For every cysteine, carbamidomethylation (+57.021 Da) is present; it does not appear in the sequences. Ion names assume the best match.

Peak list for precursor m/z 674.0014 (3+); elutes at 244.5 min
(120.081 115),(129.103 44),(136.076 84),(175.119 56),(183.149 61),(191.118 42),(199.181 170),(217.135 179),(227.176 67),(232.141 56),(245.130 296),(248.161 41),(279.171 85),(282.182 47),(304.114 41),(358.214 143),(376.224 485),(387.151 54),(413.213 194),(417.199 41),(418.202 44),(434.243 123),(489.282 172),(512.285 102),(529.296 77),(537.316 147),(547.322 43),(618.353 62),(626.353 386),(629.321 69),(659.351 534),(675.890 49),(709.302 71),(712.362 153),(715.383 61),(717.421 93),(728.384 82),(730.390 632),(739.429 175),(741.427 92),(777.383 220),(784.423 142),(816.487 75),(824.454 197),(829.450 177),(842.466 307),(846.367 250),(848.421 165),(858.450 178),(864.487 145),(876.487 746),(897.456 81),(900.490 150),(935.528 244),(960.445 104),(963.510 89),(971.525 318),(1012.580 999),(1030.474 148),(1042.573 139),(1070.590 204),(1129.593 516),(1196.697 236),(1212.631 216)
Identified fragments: 120.081 Imm-F; 129.103 y1-H2O; 199.181 a2; 227.176 b2; 387.151 internal AGEE; 413.213 y3; 512.285 y4; 659.351 y5; 730.390 y6; 858.450 y7; 971.525 y8; 1042.573 y9; 1129.593 y10; 1212.631 y11-CH4SO
Leading candidate: IIAGEEMM[+15.9949]SALQAFVHEK (low, 50%) or IIAGEEM[+15.9949]MSALQAFVHEK (low, 45%)
Positional isomers that this scan does not fully resolve.
Protein match: glutaminase (BN1205_088480, B9QPK8)

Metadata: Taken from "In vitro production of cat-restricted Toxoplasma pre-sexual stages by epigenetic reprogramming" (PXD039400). The study covers Homo sapiens and Toxoplasma gondii RH. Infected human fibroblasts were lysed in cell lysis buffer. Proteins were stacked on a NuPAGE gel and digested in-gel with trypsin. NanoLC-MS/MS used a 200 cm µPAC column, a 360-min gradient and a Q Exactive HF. Sample conditions: strain: RH AP2XII-1 mAID / AP2XI-2 mAID; material: infected human foreskin fibroblast cells; genotype: AP2XII-1 and AP2XI-2 conditional double knockdown (auxin-inducible degron); treatment: indole-3-acetic acid (AP2 depletion); time: 48 h; medium: DMEM with 10% fetal bovine serum. Proteolysis was carried out with trypsin. Mass spectrometer used: Q Exactive HF.